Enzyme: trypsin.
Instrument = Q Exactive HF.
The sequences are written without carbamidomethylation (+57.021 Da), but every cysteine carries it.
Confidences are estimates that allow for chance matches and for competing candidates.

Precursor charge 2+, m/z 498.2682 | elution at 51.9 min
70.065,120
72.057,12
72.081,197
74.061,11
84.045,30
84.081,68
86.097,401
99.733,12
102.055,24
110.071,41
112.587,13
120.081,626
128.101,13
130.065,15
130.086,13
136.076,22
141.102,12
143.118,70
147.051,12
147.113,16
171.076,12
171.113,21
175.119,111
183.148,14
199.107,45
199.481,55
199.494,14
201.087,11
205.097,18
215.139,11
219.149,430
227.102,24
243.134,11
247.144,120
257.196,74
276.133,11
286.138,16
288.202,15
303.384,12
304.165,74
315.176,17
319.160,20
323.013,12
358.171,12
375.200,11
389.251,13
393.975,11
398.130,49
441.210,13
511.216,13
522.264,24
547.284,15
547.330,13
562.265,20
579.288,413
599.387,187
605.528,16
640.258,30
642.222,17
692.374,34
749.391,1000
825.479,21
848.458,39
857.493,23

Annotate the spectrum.
72.08 is Imm-V, 84.05 is Imm-E-H2O, 86.10 is Imm-L/I, 102.06 is Imm-E, 120.08 is Imm-F, 143.12 is internal-GI-CO, 171.11 is internal-GI, 175.12 is y1, 201.09 is internal-AE, 205.10 is internal-GF, 219.15 is a2, 247.14 is b2, 276.13 is internal-GFA, 304.17 is b3, 358.17 is y3-NH3, 375.20 is y3, 522.26 is y4, 562.27 is y5-NH3, 579.29 is y5, 692.37 is b7, 749.39 is y7, 848.46 is y8

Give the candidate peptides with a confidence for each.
{"FVGIGFAER": "99%"}

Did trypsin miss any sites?
Zero.